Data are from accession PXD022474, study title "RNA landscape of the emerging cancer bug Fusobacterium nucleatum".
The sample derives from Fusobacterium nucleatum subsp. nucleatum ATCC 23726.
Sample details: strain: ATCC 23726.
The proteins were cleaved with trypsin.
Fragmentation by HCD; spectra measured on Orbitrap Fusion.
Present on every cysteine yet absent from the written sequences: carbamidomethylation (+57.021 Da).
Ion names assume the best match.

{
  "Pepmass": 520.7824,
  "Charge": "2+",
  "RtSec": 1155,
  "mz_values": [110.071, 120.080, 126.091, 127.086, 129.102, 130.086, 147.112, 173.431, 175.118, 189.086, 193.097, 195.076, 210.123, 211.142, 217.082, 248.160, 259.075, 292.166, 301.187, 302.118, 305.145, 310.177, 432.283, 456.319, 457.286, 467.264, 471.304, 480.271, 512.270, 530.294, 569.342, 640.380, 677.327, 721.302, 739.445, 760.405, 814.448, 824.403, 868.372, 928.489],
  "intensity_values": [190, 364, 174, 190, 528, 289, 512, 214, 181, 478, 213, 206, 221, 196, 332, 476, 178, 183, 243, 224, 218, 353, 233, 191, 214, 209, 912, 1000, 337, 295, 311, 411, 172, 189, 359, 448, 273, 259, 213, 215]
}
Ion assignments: 129.102 -> y1-H2O; 147.112 -> y1; 248.160 -> y2; 640.380 -> y6; 739.445 -> y7; 512.270 -> precursor-NH3++; 569.342 -> y5; 130.086 -> y1-NH3; 432.283 -> y4; 302.118 -> b2; 305.145 -> b5++; 110.071 -> imm. H
Best candidate: [Acetyl]-QMVAHALTK, probability 0.80